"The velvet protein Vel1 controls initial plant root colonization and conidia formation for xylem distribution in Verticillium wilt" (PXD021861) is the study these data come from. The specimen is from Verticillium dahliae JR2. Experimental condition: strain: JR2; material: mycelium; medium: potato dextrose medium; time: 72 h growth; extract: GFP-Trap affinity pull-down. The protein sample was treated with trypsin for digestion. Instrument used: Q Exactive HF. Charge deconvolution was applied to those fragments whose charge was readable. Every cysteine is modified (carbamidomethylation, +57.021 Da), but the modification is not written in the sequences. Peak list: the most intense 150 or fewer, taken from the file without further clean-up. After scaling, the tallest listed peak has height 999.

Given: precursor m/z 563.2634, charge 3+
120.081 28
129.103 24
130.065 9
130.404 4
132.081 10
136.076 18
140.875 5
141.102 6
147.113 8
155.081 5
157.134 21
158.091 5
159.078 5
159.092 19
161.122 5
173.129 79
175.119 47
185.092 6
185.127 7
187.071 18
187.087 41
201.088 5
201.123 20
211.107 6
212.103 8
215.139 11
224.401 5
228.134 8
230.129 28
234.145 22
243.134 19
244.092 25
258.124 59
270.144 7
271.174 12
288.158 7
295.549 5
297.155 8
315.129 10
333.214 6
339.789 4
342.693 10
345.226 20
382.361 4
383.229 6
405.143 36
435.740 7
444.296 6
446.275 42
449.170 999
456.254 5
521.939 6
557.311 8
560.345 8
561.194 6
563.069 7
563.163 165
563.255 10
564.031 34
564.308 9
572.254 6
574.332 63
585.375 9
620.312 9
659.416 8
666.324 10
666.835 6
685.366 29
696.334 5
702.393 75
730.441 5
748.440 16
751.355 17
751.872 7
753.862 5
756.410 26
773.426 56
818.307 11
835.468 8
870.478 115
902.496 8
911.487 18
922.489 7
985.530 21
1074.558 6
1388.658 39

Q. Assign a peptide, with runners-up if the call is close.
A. AWADQMDPAQQTGIR (0.90)

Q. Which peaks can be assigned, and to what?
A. 870.478 [y8], 702.393 [y6], 574.332 [y5], 258.124 [b2], 773.426 [y7], 175.119 [y1], 446.275 [y4], 685.366 [y6-NH3], 230.129 [a2], 756.410 [y7-NH3], 345.226 [y3], 159.092 [imm. W], 271.174 [y2-NH3], 818.307 [b7], 342.693 [y6-H2O^2], 315.129 [ADQ internal], 297.155 [PAQ internal], 557.311 [y5-NH3], 435.740 [y8^2], 572.254 [b5], 158.091 [y1-NH3]

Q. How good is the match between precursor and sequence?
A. We calculate m/z 563.2667, so the error is -5.9 ppm.

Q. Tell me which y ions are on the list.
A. y1, y3, y4, y5, y6, y7 and y8.

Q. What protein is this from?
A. Thioredoxin domain-containing protein (BJF96_g6968, A0A2J8BYL0), residues 108 to 122.

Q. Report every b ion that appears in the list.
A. b2, b5 and b7.